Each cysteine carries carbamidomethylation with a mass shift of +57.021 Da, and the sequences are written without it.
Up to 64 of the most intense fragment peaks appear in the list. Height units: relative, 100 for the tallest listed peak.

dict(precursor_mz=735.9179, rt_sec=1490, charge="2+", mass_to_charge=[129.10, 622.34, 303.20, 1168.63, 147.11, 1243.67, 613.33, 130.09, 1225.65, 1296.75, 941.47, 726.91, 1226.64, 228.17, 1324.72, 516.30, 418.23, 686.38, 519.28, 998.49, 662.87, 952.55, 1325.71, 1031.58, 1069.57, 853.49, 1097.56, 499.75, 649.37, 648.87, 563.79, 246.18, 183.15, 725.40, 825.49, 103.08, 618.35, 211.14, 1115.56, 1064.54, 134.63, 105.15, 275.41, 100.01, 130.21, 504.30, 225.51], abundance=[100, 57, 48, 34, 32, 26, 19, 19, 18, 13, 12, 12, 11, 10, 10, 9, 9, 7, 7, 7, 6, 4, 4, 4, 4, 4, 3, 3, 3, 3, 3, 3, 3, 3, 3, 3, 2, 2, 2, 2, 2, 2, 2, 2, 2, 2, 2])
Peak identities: 129.10 y1-H2O, 622.34 y12++, 303.20 y3, 1168.63 b11, 147.11 y1, 1243.67 y12, 613.33 b12++, 130.09 y1-NH3, 1225.65 b12, 726.91 p-H2O++, 1226.64 y12-NH3, 228.17 b2, 1324.72 b13, 516.30 y10++, 418.23 y4, 686.38 y13++, 519.28 y5, 662.87 b13++, 952.55 b9, 1031.58 y10, 853.49 b8, 246.18 y2, 618.35 y6, 211.14 b2-NH3
Best hit: VKPDRTGVVTDGVK
Estimated probability: 99%
Competing matches: none close
Chemical formula: C63H111N19O21; Calculated mass: 1469.8202 Da; Share of listed intensity explained: 84%; Bonds covered: 9 of 13; Protein's organism: Homo sapiens; Measured neutral mass: 1469.821 Da

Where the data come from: organism=Homo sapiens. Protease for the digest: trypsin. Acquisition instrument: Q Exactive HF.